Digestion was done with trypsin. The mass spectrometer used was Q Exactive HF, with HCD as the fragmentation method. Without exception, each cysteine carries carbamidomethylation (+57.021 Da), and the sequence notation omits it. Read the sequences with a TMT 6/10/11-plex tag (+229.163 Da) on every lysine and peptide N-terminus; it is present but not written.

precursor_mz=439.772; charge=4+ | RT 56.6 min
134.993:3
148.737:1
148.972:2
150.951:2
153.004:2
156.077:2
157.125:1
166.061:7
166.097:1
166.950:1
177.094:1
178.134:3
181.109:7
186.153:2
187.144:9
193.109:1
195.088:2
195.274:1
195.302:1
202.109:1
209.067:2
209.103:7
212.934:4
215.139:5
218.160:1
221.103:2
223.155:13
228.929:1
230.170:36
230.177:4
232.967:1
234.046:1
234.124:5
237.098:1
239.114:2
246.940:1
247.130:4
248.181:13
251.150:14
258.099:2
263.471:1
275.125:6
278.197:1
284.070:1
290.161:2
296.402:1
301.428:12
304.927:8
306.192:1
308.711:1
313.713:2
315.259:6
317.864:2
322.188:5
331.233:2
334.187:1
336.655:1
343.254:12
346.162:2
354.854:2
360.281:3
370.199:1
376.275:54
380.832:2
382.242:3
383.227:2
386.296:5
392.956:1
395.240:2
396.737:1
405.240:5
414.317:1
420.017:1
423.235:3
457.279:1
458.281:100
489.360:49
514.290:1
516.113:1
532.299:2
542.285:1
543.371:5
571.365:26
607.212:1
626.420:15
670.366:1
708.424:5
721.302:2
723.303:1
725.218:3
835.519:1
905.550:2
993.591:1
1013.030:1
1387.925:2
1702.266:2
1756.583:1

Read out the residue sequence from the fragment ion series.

The precursor sits at m/z 439.772 with charge 4+, so the neutral mass is 1755.059 Da.

y series (read from the C-terminus; start 19.018, water plus a proton):
y1 376.275: +357.257 = K(+229.16)
y2 489.360: +113.085 = L/I
y3 626.420: +137.060 = H
Interval from the last y ion to the full peptide (MH+): 1129.65 = a stretch that the mass alone does not identify

From a start of one proton (1.007), the b ions read from the N-terminal end:
b1 343.254: +342.247 = L/I with the terminal +229.16
b2 458.281: +115.027 = D
b3 571.365: +113.084 = L/I
b4 708.424: +137.059 = H
b ion 993.591: +285.167 = tentatively V + W, order unknown

Between the cleavages of b 993.591 and y 626.420, by the precursor mass: 137.06 = H

Reading, N- to C-terminus: LDLH(285.167 Da)HHLK (unresolved stretches are given as masses). Mass does not tell L from I, so L stands for either.

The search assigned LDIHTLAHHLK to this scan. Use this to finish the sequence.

- TLA: calculated 285.169, observed 285.167
Whole peptide: calculated 1755.056 Da, measured 1755.059.

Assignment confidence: 99%
Identified fragments:
181.109: internal-AH-28
187.144: internal-TL-28
209.103: internal-AH
215.139: internal-TL
221.103: internal-HT-18
223.155: internal-IH-28
230.170: cleaved tag
239.114: internal-HT
247.130: internal-HH-28
251.150: internal-IH
275.125: internal-HH
313.713: y3^2+
315.259: a1
322.188: internal-LAH
343.254: b1
346.162: internal-AHH
376.275: y1
382.242: y4^2+
405.240: b5^2+
423.235: internal-HTLA
458.281: b2
489.360: y2
543.371: a3
571.365: b3
626.420: y3
708.424: b4
993.591: b7